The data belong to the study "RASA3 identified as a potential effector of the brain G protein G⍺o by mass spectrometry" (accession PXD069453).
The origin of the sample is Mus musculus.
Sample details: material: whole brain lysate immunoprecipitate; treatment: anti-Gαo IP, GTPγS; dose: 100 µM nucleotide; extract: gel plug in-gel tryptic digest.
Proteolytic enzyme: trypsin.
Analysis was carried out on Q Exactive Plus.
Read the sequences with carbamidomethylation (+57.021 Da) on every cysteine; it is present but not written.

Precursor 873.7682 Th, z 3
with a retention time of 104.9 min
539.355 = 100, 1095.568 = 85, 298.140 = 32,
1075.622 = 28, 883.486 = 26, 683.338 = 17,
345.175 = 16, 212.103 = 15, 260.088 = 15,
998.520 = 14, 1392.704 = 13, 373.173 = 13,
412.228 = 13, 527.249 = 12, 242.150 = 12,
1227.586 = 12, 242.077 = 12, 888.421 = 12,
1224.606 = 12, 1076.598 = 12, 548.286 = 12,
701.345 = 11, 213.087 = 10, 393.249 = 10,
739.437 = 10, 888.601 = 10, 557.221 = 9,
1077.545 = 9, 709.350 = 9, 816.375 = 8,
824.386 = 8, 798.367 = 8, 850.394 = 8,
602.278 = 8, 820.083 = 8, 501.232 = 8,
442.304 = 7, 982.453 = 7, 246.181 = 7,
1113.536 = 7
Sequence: DSGIQTVDPSINPAEPDGSAEPPVVK
Estimated probability: 0.99
PTMs: none; Elemental formula: C112H179N29O43; Precursor mass error: +4.4 ppm; Share of listed intensity explained: 82%; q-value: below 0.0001; From protein: Pannexin-2 (Panx2, Q6IMP4); Protein's organism: Mus musculus; Precursor neutral mass: 2618.283 Da; Stretches of unproven order: D1-G3, P9-I11, P13-A14, G18-S19, A20-E21, P23-V24, V25-K26
Ion assignments:
- 212.10: internal NP
- 213.09: internal DP
- 242.08: b3-H2O
- 242.15: internal IQ
- 246.18: y2
- 260.09: b3
- 298.14: internal PAE
- 345.18: a4
- 373.17: b4
- 393.25: internal PPVV
- 442.30: y4
- 501.23: b5
- 539.36: y5
- 548.29: y11 2+
- 557.22: internal PDGSAE
- 602.28: b6
- 683.34: b7-H2O
- 701.35: b7
- 739.44: y7
- 798.37: b8-H2O
- 816.38: b8
- 883.49: y9
- 982.45: b10-H2O
- 998.52: y10
- 1077.55: y11-H2O
- 1095.57: y11
- 1113.54: b11
- 1224.61: y12
- 1227.59: b12
- 1392.70: y14